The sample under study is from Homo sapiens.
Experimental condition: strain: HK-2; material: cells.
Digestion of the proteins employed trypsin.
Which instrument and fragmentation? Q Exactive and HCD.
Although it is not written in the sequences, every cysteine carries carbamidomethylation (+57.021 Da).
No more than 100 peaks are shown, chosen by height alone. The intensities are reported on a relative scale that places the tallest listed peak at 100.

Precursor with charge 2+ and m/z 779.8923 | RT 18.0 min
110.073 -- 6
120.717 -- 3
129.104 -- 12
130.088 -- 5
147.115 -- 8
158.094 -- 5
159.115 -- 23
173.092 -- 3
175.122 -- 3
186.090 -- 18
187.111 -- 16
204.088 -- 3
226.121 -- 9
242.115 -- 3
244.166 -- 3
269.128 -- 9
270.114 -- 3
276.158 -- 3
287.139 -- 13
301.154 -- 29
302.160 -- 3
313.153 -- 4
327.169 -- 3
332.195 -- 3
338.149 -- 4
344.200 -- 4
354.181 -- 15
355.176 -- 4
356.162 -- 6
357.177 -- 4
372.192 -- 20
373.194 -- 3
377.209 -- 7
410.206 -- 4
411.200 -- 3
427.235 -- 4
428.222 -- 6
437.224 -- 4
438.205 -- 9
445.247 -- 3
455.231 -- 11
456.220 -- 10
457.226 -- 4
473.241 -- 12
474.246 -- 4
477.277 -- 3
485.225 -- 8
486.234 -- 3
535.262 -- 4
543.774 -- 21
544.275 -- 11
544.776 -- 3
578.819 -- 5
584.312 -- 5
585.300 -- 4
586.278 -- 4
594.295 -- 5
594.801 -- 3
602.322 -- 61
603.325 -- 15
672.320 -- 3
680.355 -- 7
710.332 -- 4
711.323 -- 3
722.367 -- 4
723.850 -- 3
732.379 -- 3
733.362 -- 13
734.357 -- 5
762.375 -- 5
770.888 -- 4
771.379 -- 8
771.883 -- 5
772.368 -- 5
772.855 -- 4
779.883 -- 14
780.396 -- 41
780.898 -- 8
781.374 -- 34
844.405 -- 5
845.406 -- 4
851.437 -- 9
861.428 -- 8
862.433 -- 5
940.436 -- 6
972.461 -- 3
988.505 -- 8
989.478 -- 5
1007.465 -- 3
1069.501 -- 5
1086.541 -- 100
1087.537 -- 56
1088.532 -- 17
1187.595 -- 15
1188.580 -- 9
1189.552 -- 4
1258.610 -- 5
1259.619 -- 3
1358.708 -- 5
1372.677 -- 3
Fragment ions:
y1-H2O+	129.104
y1-NH3+	130.088
y1+	147.115
internal NA-CO	158.094
a2+	159.115
internal NA	186.090
b2+	187.111
internal PQ	226.121
internal NAT-H2O	269.128
y2+	276.158
internal NAT	287.139
b3+	301.154
b3+ iso1	302.160
internal TPQ	327.169
b4-H2O+	354.181
b4+	372.192
b4+ iso1	373.194
y3+	377.209
a5+	445.247
b5-H2O+	455.231
b5-NH3+	456.220
b5-NH3+ iso1	457.226
b5+	473.241
b5+ iso1	474.246
internal PQQM	485.225
y9-NH3++	535.262
y9++	543.774
y9++ iso1	544.275
y9++ iso2	544.776
y5-H2O+	584.312
y5-NH3+	585.300
y10++	594.295
y10++ iso1	594.801
y5+	602.322
y5+ iso1	603.325
b7-H2O+	680.355
y6+	733.362
p-H2O++	770.888
p-NH3++	771.379
p-NH3++ iso1	771.883
y7-NH3+	844.405
y7-NH3+ iso1	845.406
y7+	861.428
y7+ iso1	862.433
b9-NH3+	940.436
y8-NH3+	972.461
y8+	989.478
y9-NH3+	1069.501
y9+	1086.541
y9+ iso1	1087.537
y9+ iso2	1088.532
y10+	1187.595
y11+	1258.610
y11+ iso1	1259.619
y12+	1372.677
Call: SVNATPQQMPQTEK
Estimated confidence: 99%
Modified residues: none | Calculated mass: 1557.7457 Da | Cleavages seen: 11 of 13 | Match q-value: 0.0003 | From protein: Presequence protease, mitochondrial (PITRM1, Q5JRX3) | Location: 781-794 | Species: Homo sapiens | Precursor neutral mass: 1557.770 Da | Residues the ladder does not order: S1-V2, P10-Q11